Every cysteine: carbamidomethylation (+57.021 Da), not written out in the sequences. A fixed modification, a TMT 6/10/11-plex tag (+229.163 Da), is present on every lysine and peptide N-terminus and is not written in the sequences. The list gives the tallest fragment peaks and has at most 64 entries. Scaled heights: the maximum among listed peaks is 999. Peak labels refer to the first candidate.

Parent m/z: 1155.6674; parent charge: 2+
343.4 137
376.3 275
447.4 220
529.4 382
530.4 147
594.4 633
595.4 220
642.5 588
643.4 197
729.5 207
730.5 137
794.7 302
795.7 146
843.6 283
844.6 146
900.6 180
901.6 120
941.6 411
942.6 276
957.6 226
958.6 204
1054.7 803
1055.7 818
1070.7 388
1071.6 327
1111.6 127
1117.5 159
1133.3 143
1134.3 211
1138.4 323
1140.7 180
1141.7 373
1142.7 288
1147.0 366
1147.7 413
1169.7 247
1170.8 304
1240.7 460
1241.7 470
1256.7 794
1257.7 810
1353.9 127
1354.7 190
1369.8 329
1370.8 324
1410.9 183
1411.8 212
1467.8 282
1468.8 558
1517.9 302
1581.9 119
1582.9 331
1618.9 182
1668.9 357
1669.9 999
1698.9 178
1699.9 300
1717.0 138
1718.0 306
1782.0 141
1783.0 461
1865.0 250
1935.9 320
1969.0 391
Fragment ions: 376.3 (y1), 447.4 (y2), 594.4 (y3), 794.7 (y5), 941.6 (y6), 1054.7 (y7), 1169.7 (y8), 1240.7 (y9), 1353.9 (y10), 1410.9 (y11), 1467.8 (y12), 1581.9 (y13), 1668.9 (y14), 1782.0 (y15), 343.4 (b1), 529.4 (b2), 642.5 (b3), 729.5 (b4), 843.6 (b5), 900.6 (b6), 957.6 (b7), 1070.7 (b8), 1141.7 (b9), 1256.7 (b10), 1369.8 (b11), 1717.0 (b14), 1698.9 (b14-H2O), 1699.9 (b14-NH3), 1147.0 (parent-H2O^2), 530.4 (b2+i), 595.4 (y3+i), 643.4 (b3+i), 795.7 (y5+i), 844.6 (b5+i), 901.6 (b6+i), 942.6 (y6+i), 1071.6 (b8+i), 1142.7 (b9+i), 1370.8 (b11+i)
Putative peptide: LWISNGGLADIFTVFAK (0.99)
Formula: C105[13C]8H174N22[15N]2O27 | Precursor error: +0.6 ppm | Explained intensity: 57% | Source protein: Very long-chain specific acyl-CoA dehydrogenase, mitochondrial (ACADVL, P49748) | Position in protein: 248-264 | Taxon: Homo sapiens | Neutral mass: 2309.320 Da | Order not shown by the fragments: T13-V14

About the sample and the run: The sample derives from Homo sapiens. Protease used: trypsin. MS2 spectra: CID, acquired on Orbitrap Fusion Lumos. Fragment m/z values are accurate only to about 0.5.